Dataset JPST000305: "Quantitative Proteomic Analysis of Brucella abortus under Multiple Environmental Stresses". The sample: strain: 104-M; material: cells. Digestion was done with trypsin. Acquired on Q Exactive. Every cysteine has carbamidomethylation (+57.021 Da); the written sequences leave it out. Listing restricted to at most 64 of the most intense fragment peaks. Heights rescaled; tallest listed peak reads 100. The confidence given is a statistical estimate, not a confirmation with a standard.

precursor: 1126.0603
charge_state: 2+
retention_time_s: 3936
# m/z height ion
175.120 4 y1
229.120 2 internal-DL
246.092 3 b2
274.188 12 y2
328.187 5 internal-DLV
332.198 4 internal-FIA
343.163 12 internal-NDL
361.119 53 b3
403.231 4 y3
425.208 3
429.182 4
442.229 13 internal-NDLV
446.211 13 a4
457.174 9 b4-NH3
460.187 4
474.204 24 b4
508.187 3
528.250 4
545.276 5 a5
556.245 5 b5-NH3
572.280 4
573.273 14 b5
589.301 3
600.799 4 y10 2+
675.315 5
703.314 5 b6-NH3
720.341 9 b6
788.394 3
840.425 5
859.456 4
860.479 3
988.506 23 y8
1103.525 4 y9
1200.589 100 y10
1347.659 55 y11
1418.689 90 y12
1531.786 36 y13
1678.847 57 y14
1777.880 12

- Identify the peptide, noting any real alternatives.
  MNDLVFIAFPDEQKAEEVR
Chance of being right: 99%

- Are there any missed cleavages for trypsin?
  Yes, 1; the enzyme did not cut after K14.

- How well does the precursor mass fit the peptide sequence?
  Computed m/z 1126.0568, giving +3.1 ppm error.